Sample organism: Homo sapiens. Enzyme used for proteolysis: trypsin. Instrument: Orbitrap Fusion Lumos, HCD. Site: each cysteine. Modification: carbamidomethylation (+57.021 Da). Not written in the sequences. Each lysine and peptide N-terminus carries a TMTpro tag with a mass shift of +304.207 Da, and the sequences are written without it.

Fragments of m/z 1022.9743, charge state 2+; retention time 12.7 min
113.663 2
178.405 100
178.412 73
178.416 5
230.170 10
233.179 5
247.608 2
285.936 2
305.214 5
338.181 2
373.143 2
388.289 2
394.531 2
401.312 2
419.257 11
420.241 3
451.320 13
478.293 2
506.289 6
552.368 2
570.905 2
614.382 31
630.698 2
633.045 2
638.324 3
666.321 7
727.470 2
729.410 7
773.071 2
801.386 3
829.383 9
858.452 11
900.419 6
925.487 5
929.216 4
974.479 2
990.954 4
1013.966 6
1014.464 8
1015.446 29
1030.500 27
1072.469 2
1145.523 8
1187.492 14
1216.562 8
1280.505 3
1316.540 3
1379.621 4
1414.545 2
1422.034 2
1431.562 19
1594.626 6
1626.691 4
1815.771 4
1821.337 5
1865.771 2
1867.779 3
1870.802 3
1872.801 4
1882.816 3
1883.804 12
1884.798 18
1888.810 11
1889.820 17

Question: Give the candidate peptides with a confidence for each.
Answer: NSCYADGDEDYK
Conf.: 99%
Other candidates: none close

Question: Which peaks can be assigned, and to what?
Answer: {"whole tag": 305.21, "b1": 419.26, "y1": 451.32, "a2": 478.29, "b2": 506.29, "y2": 614.38, "a3": 638.32, "b3": 666.32, "y3": 729.41, "a4": 801.39, "b4": 829.38, "y4": 858.45, "b5": 900.42, "precursor-18^2": 1013.97, "precursor-17^2": 1014.46, "b6": 1015.45, "y6": 1030.50, "b7": 1072.47, "y7": 1145.52, "b8": 1187.49, "y8": 1216.56, "b9": 1316.54, "y9": 1379.62, "b10-17": 1414.55, "b10": 1431.56, "b11": 1594.63, "y11": 1626.69}